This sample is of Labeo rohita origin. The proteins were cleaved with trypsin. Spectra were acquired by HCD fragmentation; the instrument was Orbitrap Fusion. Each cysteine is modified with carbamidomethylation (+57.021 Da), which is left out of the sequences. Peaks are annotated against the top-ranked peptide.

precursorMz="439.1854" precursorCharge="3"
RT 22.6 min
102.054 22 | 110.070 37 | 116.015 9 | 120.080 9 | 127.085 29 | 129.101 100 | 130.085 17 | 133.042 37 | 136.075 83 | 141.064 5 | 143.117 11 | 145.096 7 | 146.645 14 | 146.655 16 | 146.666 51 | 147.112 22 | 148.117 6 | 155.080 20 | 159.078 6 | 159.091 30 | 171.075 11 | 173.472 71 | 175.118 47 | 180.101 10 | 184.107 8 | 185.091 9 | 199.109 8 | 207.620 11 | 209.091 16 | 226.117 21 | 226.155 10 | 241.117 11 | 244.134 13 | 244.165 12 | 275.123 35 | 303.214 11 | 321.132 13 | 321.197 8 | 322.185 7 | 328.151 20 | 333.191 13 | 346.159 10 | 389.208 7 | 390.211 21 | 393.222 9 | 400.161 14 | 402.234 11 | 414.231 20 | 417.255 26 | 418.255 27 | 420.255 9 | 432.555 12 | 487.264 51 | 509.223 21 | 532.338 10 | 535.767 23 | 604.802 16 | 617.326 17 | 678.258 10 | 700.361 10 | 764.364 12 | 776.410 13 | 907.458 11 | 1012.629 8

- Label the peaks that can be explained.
  * 147.112 = y1 +K
* 333.191 = y2 +W
* 390.211 = y3 +G
* 487.264 = y4 +P
* 244.134 = y4^2
* 275.123 = b2 +HH
* 346.159 = b3 +A
* 509.223 = b4 +Y
* 129.101 = y1-H2O
* 130.085 = y1-NH3
* 328.151 = b3-H2O
* 110.070 = immonium H
* 133.042 = immonium C(cam)
* 136.075 = immonium Y
* 159.091 = immonium W

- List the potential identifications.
  HHAYCCPGWK
Reliability: almost certain
Not ruled out: none

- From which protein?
  Fibrillin-1 (ROHU_027527, A0A498M6Z5), residues 187 to 196.

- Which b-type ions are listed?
  b2, b3 and b4.

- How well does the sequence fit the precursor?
  theoretical_mz=439.1868; error=-3.2 ppm.

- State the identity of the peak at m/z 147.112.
  That's y1 at m/z 147.112, in other words the last residue (K), charge 1+.